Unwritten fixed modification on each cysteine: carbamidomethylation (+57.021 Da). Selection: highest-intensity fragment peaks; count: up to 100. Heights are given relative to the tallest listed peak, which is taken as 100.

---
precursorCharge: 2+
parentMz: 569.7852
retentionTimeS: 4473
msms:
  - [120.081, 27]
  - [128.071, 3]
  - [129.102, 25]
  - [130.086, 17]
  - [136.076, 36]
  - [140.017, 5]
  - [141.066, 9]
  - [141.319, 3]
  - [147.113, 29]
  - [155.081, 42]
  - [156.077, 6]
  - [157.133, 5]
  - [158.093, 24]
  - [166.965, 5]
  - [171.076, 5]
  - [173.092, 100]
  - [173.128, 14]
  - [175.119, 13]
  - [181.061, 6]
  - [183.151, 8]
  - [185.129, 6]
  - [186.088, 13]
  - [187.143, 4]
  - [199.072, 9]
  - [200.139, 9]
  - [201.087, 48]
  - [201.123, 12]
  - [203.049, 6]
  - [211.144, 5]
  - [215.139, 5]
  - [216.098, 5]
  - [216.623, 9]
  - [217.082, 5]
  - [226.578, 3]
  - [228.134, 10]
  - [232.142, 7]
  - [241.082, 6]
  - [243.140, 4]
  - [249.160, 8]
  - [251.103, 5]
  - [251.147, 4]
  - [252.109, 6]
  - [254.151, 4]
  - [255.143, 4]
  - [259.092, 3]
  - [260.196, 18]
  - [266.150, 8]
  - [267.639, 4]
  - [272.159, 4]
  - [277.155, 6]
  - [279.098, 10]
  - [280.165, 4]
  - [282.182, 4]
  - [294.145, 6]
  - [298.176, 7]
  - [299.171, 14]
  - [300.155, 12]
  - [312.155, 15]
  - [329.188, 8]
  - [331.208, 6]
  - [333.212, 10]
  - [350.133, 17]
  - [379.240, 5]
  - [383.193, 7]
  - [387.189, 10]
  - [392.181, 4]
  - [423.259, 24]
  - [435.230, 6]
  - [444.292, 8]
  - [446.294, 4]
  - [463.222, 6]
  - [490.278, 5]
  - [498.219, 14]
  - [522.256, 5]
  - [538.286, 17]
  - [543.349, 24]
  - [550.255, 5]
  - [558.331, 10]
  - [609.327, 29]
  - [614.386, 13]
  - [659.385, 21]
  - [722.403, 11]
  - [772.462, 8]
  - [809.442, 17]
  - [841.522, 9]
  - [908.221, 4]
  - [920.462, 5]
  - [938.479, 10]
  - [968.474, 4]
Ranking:
- AEESLADYLK, 99%
Molecular formula: C50H79N11O19 | Calculated mass: 1137.5554 Da | Error: +0.4 ppm | Explained intensity: 43% | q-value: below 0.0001 | Protein: Carbamoyl phosphate synthase small chain (carA, B4F2U0) | Location: 94-103 | Stretches of unproven order: A1-E2
Matched peaks:
m/z 129.10: y1-H2O
m/z 130.09: y1-NH3
m/z 136.08: imm. Y
m/z 147.11: y1
m/z 173.09: a2
m/z 201.09: b2
m/z 254.15: int. SLA-H2O
m/z 260.20: y2
m/z 272.16: int. SLA
m/z 300.16: int. LAD
m/z 350.13: int. ADY
m/z 387.19: int. SLAD
m/z 392.18: int. DYL
m/z 423.26: y3
m/z 538.29: y4
m/z 609.33: y5
m/z 722.40: y6
m/z 809.44: y7
m/z 920.46: y8-H2O
m/z 938.48: y8

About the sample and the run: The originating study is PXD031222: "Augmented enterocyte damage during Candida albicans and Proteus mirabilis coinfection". The study covers Candida albicans and Proteus mirabilis HI4320. Sample conditions: strain: HI4320; medium: KBM cell culture medium; treatment: none (unconditioned medium); time: 5 h. The proteins were cleaved with trypsin. Spectra from Q Exactive HF.